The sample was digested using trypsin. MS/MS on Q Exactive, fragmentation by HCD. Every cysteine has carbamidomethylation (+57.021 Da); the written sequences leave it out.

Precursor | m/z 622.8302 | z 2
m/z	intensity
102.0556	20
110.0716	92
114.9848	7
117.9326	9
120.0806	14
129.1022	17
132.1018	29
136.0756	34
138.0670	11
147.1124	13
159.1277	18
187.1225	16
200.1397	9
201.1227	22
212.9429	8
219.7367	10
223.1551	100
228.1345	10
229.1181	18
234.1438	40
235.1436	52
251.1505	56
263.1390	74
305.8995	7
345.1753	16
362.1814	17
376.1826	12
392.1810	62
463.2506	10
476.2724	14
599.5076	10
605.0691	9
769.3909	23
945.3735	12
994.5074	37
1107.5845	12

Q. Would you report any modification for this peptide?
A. No reportable modification.

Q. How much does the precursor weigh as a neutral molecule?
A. 1243.646 Da, which is the difference m/z − 1.00728 multiplied by 2.

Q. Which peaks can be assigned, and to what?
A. 223.1551 (a2+); 110.0716 (H immonium); 251.1505 (b2+); 234.1438 (y2+); 994.5074 (y8+); 769.3909 (b6+); 102.0556 (E immonium); 129.1022 (y1-H2O+); 362.1814 (b3-H2O+); 345.1753 (y3-H2O+); 120.0806 (F immonium); 476.2724 (y4+); 147.1124 (y1+); 1107.5845 (y9+)

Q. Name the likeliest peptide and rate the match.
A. HIEIFELESK
Reliability: 99%